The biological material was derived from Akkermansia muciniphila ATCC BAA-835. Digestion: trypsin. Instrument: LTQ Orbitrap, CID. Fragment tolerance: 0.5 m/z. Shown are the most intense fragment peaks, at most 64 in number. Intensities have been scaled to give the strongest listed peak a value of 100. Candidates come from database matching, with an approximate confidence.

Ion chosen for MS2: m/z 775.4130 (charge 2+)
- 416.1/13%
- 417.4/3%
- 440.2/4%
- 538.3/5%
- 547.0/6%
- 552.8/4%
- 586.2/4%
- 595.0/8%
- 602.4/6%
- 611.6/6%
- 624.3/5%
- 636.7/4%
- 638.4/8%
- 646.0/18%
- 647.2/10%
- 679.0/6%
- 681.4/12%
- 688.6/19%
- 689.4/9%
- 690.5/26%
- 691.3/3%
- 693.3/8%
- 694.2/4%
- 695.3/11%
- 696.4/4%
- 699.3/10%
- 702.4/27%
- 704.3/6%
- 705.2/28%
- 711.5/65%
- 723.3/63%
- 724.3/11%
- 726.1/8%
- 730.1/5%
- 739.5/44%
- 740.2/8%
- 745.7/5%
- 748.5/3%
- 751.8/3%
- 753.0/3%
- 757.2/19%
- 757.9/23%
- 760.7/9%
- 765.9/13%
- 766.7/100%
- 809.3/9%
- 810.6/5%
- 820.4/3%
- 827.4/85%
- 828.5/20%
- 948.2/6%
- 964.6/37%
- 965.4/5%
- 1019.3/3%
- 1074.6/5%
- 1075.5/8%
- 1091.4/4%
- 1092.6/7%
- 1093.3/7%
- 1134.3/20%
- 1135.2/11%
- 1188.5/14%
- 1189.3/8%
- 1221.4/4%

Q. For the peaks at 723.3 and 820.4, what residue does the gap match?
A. Gap: 97.1 | Match: proline (P) | Residue mass: 97.1

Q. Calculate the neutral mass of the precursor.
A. The expression (m/z − 1.00728) × 2 evaluates to 1548.811 Da.

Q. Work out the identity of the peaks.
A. 416.1: y3 +RLK; 602.4: y5 +AD; 827.4: y7 +PQ; 964.6: y8 +H; 1092.6: y9 +Q; 1221.4: y10 +E; 690.5: y12^2 +SA; 586.2: b6; 723.3: b7 +H; 820.4: b8 +P; 1019.3: b10 +QA; 1134.3: b11 +D; 646.0: b12^2 +R; 702.4: b13^2 +L; 809.3: y7-H2O; 1074.6: y9-H2O; 1075.5: y9-NH3; 681.4: y12-H2O^2; 440.2: b5-H2O; 705.2: b7-H2O; 695.3: a7; 766.7: p-H2O^2; 724.3: b7 isotope; 828.5: y7 isotope; 965.4: y8 isotope; 1135.2: b11 isotope

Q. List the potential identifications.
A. {"VASAEQHPQADRLK": 0.99}